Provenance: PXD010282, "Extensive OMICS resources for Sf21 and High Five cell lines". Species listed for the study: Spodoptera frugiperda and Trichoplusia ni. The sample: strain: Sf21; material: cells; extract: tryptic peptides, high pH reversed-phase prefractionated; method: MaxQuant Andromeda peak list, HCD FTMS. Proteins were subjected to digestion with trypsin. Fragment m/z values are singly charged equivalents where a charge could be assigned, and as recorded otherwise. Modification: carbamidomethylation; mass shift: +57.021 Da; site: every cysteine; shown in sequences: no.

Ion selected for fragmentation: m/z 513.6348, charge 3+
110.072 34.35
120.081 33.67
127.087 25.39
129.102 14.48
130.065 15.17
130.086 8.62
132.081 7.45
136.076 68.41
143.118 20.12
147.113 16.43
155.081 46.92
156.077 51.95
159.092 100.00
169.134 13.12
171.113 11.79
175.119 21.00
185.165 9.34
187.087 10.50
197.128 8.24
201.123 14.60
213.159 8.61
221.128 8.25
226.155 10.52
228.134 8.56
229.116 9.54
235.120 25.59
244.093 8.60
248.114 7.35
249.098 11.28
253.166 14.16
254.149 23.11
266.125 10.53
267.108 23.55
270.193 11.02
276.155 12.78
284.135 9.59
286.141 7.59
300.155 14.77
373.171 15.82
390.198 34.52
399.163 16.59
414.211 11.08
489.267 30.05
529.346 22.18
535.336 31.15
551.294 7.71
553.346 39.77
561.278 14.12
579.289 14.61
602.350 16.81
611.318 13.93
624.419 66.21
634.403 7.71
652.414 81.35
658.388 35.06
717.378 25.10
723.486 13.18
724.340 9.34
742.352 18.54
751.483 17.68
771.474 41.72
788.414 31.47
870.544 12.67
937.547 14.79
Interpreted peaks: 652.414 -> b6+, 624.419 -> a6+, 553.346 -> b5+, 390.198 -> y3+, 788.414 -> y7+, 535.336 -> b5-H2O+, 489.267 -> y4+, 127.087 -> b2-NH3++, 717.378 -> y6+, 175.119 -> b3-H2O++, 751.483 -> b7+, 602.350 -> y5+, 147.113 -> y1+, 373.171 -> y3-NH3+, 937.547 -> b9+, 300.155 -> int ADI, 129.102 -> y1-H2O+, 253.166 -> b2-NH3+, 723.486 -> a7+, 276.155 -> y2+, 270.193 -> b2+, 187.087 -> y3-NH3++, 130.086 -> y1-NH3+, 634.403 -> b6-H2O+, 286.141 -> int VAD
Peptide: LRPVSVVADIVNEK
Assignment confidence: 0.99
Mods: none; Chemical formula: C68H119N19O21; Calculated mass: 1537.8828 Da; Cleavages seen: 10 of 13; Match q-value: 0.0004; Protein: SFRICE_008442 (SFRICE_008442, A0A2H1WLM5); Protein positions: 56-69; Neutral mass: 1537.883 Da; Order not fixed by the main ion series: L1-R2, P3-S5